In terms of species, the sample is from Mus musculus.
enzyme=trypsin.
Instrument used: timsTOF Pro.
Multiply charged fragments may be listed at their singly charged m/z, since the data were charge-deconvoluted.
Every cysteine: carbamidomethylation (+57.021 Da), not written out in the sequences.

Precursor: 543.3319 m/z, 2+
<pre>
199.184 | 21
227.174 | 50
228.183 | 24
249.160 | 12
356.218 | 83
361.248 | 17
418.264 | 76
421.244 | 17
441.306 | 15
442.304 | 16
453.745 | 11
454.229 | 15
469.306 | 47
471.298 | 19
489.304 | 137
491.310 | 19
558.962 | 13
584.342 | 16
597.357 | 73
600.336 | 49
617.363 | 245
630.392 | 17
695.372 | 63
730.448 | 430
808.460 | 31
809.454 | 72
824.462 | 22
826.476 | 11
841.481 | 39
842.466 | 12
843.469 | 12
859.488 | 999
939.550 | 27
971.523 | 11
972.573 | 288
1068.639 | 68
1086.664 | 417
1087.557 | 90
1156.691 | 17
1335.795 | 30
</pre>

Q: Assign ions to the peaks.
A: 361.248 = y2 +K[hydroxyisobutyryl]K, 418.264 = y3 +G, 489.304 = y4 +A, 617.363 = y5 +Q, 730.448 = y6 +L, 859.488 = y7 +E, 972.573 = y8 +L, 227.174 = b2 +LL, 356.218 = b3 +E, 469.306 = b4 +L, 597.357 = b5 +Q, 939.550 = b8 +AGK[hydroxyisobutyryl], 600.336 = y5-NH3, 841.481 = y7-H2O, 842.466 = y7-NH3, 421.244 = y7-H2O^2+, 199.184 = a2, 441.306 = a4, 843.469 = y7-NH3 isotope

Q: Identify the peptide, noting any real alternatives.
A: {"LLELQAGK[hydroxyisobutyryl]K": "90%"}

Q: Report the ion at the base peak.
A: m/z 859.488 corresponds to y7, i.e. the last 7 residues (ELQAGKK), charge 1+.

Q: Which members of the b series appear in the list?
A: b2, b3, b4, b5 and b8.